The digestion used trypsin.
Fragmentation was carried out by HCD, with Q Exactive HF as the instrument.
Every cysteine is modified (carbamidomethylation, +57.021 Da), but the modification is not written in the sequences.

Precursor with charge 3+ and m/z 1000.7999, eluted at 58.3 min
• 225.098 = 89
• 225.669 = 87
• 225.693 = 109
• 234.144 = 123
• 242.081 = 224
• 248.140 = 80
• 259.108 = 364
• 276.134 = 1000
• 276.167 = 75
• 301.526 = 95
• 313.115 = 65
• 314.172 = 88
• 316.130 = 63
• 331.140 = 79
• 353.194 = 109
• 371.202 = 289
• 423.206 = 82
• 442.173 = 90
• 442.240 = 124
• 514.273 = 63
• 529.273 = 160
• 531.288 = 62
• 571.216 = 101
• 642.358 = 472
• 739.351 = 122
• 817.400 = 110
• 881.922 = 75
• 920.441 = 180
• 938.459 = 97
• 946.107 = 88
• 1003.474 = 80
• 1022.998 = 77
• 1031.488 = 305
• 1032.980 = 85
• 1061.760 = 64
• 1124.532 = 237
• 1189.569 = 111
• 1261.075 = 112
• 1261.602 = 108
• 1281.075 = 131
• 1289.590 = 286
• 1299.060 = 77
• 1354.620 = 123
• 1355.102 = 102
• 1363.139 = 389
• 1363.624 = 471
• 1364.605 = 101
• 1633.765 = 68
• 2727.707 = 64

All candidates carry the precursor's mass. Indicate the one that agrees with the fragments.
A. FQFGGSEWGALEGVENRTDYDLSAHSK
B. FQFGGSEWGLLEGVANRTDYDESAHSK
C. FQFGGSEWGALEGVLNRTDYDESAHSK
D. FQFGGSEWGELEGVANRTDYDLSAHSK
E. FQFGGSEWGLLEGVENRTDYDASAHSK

Best fit: D
b and y ions that find a matching peak: 13 for A, 12 for B, 12 for C, 18 for D and 12 for E.

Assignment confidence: 99%
Fragment matches:
- 234.144: y2 +SK
- 371.202: y3 +H
- 442.240: y4 +A
- 529.273: y5 +S
- 642.358: y6 +L
- 920.441: y8 +YD
- 739.351: y13^2+
- 1633.765: y15 +GV
- 817.400: y15^2+
- 881.922: y16^2+ +E
- 938.459: y17^2+ +L
- 1031.488: y19^2+ +GE
- 1124.532: y20^2+ +W
- 1261.075: y23^2+ +GSE
- 1289.590: y24^2+ +G
- 1363.139: y25^2+ +F
- 276.134: b2 +FQ
- 423.206: b3 +F
- 353.194: y3-18
- 1022.998: y19-17^2+
- 1281.075: y24-17^2+
- 1354.620: y25-17^2+
- 259.108: b2-17
- 248.140: a2
- 225.098: int(HS)
- 316.130: int(EW)